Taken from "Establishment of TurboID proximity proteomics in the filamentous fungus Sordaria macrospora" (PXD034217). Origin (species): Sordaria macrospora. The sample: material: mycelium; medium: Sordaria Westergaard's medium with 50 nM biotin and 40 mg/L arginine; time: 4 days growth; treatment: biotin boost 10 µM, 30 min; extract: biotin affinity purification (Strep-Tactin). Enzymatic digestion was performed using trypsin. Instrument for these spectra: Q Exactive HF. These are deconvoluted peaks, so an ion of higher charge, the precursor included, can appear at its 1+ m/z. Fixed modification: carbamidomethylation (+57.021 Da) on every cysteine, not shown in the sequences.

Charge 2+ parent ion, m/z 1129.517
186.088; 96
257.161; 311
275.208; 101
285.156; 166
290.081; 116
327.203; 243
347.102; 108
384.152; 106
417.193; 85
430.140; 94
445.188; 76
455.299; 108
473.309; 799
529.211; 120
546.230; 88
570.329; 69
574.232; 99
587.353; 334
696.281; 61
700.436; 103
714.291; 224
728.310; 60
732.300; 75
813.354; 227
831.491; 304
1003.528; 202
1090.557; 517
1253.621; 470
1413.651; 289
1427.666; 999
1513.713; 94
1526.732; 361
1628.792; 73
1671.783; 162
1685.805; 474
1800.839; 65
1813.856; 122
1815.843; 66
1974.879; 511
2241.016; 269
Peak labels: no assignments
Leading candidate: no confident match